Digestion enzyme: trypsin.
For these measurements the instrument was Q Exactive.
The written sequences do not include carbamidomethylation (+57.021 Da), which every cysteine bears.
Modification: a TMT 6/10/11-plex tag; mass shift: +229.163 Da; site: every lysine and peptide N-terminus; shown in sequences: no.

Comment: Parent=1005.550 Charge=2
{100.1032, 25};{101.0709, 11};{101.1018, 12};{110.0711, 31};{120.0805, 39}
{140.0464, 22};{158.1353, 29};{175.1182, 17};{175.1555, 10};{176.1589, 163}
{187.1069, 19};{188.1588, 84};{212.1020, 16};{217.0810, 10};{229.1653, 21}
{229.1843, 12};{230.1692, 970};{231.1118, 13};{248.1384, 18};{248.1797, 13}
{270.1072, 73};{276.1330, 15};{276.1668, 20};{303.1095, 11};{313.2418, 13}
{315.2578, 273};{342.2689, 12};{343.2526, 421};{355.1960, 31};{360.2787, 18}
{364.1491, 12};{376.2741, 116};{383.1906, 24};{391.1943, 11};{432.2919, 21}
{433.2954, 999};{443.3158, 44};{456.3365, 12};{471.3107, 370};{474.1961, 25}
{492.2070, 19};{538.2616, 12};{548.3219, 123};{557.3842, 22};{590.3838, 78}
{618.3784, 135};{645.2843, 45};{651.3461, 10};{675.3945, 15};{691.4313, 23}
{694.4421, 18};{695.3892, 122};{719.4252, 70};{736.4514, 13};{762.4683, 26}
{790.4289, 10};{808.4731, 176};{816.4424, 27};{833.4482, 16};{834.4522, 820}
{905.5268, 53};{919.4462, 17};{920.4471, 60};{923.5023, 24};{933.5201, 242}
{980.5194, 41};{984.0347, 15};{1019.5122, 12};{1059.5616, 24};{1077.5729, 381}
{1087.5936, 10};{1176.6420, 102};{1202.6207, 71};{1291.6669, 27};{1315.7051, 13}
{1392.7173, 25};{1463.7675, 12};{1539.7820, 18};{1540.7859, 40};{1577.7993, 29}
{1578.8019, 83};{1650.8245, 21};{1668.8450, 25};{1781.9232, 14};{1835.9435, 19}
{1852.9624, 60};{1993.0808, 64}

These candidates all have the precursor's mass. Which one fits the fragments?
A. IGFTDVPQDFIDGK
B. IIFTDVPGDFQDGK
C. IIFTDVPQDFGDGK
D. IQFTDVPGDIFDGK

Answer: D
The matched b and y ions number 10 for A, 6 for B, 6 for C and 22 for D.

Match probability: 99%
What each peak is: 433.2954: y2 | 230.1692: intact tag | 834.4522: b5 | 343.2526: b1 | 1077.5729: y8 | 471.3107: b2 | 315.2578: a1 | 933.5201: b6 | 808.4731: y5 | 618.3784: b3 | 548.3219: y3 | 695.3892: y4 | 376.2741: y1 | 1176.6420: y9 | 590.3838: a3 | 270.1072: internal PGD | 1202.6207: b9 | 719.4252: b4 | 905.5268: a6 | 645.2843: internal PGDIFD | 443.3158: a2 | 980.5194: y7 | 120.0805: imm F | 1577.7993: b12 | 1291.6669: y10 | 816.4424: b5-H2O | 1392.7173: y11 | 923.5023: y6 | 1059.5616: y8-H2O | 383.1906: internal PGDI | 691.4313: a4 | 1650.8245: y13-NH3 | 492.2070: internal QFTD | 1539.7820: y12 | 248.1384: internal QF-CO | 276.1330: internal QF | 1315.7051: b10 | 364.1491: internal FTD | 101.0709: imm Q | 217.0810: internal TD | 1087.5936: b8